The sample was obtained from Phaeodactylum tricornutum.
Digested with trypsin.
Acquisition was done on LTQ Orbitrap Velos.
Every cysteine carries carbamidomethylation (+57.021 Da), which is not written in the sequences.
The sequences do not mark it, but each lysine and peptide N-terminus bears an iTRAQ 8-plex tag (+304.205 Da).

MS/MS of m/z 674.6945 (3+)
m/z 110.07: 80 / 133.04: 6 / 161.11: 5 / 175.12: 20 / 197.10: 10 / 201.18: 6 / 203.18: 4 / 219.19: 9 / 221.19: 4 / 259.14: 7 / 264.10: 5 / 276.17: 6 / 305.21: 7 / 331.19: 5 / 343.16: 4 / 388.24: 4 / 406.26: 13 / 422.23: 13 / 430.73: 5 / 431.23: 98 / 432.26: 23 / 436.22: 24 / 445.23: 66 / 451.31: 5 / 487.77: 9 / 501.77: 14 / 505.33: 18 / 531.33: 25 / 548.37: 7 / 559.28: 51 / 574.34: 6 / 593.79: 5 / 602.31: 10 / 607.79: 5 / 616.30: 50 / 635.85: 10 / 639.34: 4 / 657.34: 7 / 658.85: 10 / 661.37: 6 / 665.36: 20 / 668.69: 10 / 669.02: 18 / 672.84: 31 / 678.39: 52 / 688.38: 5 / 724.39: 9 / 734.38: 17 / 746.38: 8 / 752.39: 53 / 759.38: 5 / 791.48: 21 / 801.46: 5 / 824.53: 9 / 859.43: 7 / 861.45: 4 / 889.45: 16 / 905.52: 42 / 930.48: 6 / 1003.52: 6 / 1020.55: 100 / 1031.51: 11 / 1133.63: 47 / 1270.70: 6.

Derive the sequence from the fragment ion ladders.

The precursor is at m/z 674.6945, its charge is 3+, and its neutral mass is 2021.062 Da.

y ions in order from the C-terminus, measured from water plus a proton (19.018):
y1 175.12: +156.10 = R
y2 276.17: +101.05 = T
y? 432.26: +156.09 = tentatively R, or G + V, order unknown
y? 531.33: +99.07 = V
y? 678.39: +147.06 = F
y? 791.48: +113.09 = L/I
y? 905.52: +114.04 = N
y? 1020.55: +115.03 = D
y? 1133.63: +113.08 = L/I
y? 1270.70: +137.07 = H
What remains between the final y ion and the whole peptide (MH+)? 751.37 = unidentified residues

b series read N-terminus first; origin at a proton (1.007):
b1 406.26: +405.25 = T with the terminal +304.21
b2 505.33: +99.07 = V
b3 665.36: +160.03 = C(+57.02)
b4 752.39: +87.03 = S
b5 889.45: +137.06 = H

That gives TVCSHLDNLFV[gap 156.09]TR; these steps do not settle the rest. Leu and Ile weigh the same, so both are written L.

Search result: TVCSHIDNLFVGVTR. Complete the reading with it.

156.09: GV, 156.090 by calculation
Calculated mass 2021.067 Da; observed 2021.062 Da.

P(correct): 0.99
Assignments: 1020.55 = y9 | 110.07 = immonium H | 445.23 = b5²⁺ | 752.39 = b4 | 678.39 = y6 | 559.28 = b7²⁺ | 616.30 = b8²⁺ | 1133.63 = y10 | 905.52 = y8 | 672.84 = b9²⁺ | 531.33 = y5 | 436.22 = b5-H2O²⁺ | 432.26 = y4 | 791.48 = y7 | 665.36 = b3 | 175.12 = y1 | 505.33 = b2 | 669.02 = precursor-NH3³⁺ | 734.38 = b4-H2O | 889.45 = b5 | 501.77 = b6²⁺ | 406.26 = b1 | 635.85 = y11²⁺ | 668.69 = precursor-H2O³⁺ | 724.39 = a4 | 746.38 = b10²⁺ | 259.14 = y2-NH3 | 305.21 = tag ion | 133.04 = immonium C(cam) | 1003.52 = y9-NH3 | 1270.70 = y11 | 661.37 = y6-NH3 | 276.17 = y2 | 759.38 = y13²⁺ | 607.79 = b8-NH3²⁺ | 343.16 = int(IDN) | 861.45 = a5